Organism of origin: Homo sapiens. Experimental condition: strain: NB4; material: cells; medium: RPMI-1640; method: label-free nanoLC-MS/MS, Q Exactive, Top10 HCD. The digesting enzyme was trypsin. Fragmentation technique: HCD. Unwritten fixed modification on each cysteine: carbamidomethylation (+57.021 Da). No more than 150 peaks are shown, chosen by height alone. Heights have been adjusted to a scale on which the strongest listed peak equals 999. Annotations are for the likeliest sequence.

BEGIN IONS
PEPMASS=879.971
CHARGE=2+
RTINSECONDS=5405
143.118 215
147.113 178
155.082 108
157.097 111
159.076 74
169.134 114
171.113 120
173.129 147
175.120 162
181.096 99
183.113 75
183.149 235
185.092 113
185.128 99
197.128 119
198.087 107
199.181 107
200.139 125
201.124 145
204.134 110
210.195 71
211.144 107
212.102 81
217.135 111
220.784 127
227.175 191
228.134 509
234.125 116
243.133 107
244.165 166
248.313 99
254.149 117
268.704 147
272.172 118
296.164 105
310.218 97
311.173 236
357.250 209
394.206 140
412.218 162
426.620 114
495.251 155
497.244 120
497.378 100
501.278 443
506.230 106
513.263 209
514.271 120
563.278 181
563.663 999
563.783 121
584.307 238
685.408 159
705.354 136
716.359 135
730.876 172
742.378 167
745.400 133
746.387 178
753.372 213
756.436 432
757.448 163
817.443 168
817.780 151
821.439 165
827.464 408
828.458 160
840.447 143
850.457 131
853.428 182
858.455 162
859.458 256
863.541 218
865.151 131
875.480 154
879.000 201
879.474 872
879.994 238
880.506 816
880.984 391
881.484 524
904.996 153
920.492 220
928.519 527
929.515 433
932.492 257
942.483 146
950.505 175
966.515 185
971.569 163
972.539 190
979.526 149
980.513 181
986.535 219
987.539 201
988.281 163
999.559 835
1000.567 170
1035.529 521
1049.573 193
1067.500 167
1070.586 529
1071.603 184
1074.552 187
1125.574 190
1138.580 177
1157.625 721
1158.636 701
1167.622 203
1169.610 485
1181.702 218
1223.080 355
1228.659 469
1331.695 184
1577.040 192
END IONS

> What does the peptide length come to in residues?
19 amino acid residues.

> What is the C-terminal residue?
Arginine [R].

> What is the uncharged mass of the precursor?
The value is 1757.927 Da, the product of (m/z − 1.00728) and 2.

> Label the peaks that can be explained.
- 175.120: y1 +R
- 272.172: y2 +P
- 501.278: y5 +GAT
- 685.408: y7 +AI
- 756.436: y8 +A
- 827.464: y9 +A
- 928.519: y10 +T
- 999.559: y11 +A
- 1070.586: y12 +A
- 1157.625: y13 +S
- 1228.659: y14 +A
- 157.097: b1 +[+43.0058]-I
- 228.134: b2 +A
- 1074.552: b12
- 311.173: b3-H2O
- 412.218: b4-H2O
- 513.263: b5-H2O
- 584.307: b6-H2O
- 742.378: b8-H2O
- 200.139: a2
- 514.271: b5-H2O isotope
- 929.515: y10 isotope
- 1000.567: y11 isotope
- 1158.636: y13 isotope

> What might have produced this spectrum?
[+43.0058]-IATTTASAATAAAIGATPR (almost certain)

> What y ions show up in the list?
y1, y2, y5, y7, y8, y9, y10, y11, y12, y13 and y14.

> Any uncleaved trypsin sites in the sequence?
No missed cleavages.

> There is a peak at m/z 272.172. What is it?
m/z 272.172 corresponds to y2, i.e. the last 2 residues (PR), charge 1+.

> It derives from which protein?
Nuclear mitotic apparatus protein 1 (NUMA1, Q14980), residues 2090 to 2108.